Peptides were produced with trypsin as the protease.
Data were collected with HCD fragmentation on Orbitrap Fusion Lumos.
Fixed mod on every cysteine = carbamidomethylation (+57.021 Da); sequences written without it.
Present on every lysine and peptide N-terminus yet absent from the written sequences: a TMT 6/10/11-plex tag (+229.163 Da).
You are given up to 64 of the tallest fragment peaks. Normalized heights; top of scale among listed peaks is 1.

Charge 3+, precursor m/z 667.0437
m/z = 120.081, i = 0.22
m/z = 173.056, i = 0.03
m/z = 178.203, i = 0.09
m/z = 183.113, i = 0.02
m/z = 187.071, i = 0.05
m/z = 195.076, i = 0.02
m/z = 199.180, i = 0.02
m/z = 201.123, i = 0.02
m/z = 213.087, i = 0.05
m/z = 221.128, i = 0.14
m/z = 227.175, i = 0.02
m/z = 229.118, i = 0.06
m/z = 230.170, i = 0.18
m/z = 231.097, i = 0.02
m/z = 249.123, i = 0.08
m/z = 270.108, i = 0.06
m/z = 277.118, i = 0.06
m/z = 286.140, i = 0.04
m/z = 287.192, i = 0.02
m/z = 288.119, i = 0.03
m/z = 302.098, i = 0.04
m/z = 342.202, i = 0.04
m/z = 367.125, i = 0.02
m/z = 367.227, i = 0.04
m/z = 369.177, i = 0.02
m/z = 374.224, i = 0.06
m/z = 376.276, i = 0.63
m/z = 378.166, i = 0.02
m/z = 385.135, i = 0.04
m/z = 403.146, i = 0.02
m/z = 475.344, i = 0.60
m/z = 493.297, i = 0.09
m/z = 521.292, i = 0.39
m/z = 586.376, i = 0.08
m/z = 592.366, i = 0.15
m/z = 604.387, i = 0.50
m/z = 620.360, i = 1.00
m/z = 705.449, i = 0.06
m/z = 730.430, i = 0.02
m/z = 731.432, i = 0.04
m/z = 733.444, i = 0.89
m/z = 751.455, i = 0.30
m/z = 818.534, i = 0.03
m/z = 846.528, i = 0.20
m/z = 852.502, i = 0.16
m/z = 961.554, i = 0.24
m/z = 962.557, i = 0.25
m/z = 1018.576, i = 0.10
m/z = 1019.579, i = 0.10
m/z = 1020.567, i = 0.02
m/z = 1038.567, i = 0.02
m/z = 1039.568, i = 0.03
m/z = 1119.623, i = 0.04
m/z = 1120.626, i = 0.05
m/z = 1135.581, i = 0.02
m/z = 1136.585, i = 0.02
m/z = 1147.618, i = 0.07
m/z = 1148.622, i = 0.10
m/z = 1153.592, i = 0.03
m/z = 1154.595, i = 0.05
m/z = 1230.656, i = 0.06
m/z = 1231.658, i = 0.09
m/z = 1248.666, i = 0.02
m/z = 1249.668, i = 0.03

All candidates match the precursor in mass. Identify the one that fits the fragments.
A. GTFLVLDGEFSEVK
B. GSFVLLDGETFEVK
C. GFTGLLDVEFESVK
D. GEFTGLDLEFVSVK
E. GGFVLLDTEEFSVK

Select B (GSFVLLDGETFEVK).

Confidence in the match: very strong
Fragment ions:
376.276: y1 +K
475.344: y2 +V
604.387: y3 +E
751.455: y4 +F
852.502: y5 +T
1038.567: y7 +GE
1153.592: y8 +D
287.192: b1 +G
374.224: b2 +S
521.292: b3 +F
620.360: b4 +V
733.444: b5 +L
846.528: b6 +L
961.554: b7 +D
1018.576: b8 +G
1147.618: b9 +E
1248.666: b10 +T
586.376: y3-H2O
367.227: y4-H2O^2
1135.581: y8-H2O
1230.656: b10-H2O
493.297: a3
592.366: a4
705.449: a5
818.534: a6
1119.623: a9
173.056: int. DG
187.071: int. GE
199.180: int. LL-CO
201.123: int. LD-CO
213.087: int. ET-H2O
221.128: int. TF-CO
227.175: int. LL
229.118: int. LD
231.097: int. ET
249.123: int. TF
270.108: int. GET-H2O
277.118: int. FE
286.140: int. LDG
288.119: int. GET
302.098: int. DGE
342.202: int. LLD
378.166: int. ETF
403.146: int. DGET
120.081: immonium F
230.170: tag ion
962.557: b7 isotope
1019.579: b8 isotope
1120.626: a9 isotope
1136.585: y8-H2O isotope
1249.668: b10 isotope